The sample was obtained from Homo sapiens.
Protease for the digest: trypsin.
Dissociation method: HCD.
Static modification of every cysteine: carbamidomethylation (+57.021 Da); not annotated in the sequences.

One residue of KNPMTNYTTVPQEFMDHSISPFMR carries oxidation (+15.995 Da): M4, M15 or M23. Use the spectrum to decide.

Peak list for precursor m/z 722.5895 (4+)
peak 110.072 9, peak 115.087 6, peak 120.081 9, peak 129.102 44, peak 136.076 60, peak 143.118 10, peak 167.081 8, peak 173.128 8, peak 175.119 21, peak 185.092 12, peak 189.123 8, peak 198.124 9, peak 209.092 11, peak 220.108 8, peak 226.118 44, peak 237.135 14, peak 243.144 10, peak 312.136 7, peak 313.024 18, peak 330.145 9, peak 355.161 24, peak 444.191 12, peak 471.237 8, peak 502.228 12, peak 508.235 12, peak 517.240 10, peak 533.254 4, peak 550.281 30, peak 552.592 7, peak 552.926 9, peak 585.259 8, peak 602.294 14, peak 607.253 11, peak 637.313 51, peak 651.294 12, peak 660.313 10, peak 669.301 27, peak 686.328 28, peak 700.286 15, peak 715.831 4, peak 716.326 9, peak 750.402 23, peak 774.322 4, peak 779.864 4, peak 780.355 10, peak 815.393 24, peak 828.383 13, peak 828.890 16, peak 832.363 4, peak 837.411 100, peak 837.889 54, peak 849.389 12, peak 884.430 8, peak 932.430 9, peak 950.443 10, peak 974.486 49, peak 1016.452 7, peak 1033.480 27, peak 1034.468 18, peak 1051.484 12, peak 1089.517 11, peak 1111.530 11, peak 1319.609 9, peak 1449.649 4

M15 accounts for y4 at 550.281, y5 at 637.313 and y8 at 974.486, which M23 cannot do. Supporting ion data: b6 at 686.328, b7 at 849.389 and b9 at 1051.484. Fit: M15, not M4. The location is M15: KNPMTNYTTVPQEFM[Oxidation]DHSISPFMR.

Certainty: 0.90
Fragment annotation: imm(Y) = 136.076 | y5 = 637.313 | y8 = 974.486 | b2-NH3 = 226.118 | y4 = 550.281 | b6 = 686.328 | b9-H2O = 1033.480 | b6-NH3 = 669.301 | internal PQE = 355.161 | y6 = 750.402 | y1 = 175.119 | b9-NH3 = 1034.468 | b9 = 1051.484 | b7 = 849.389 | internal SP = 185.092 | internal PQEF = 502.228 | internal NPMT = 444.191 | internal PMTNY = 607.253 | y9 = 1089.517 | b2 = 243.144 | b9-H2O 2+ = 517.240 | b8 = 950.443 | imm(H) = 110.072 | b8-H2O = 932.430 | imm(F) = 120.081 | internal SP-H2O = 167.081 | b4 = 471.237 | y4-NH3 = 533.254 | b7-NH3 = 832.363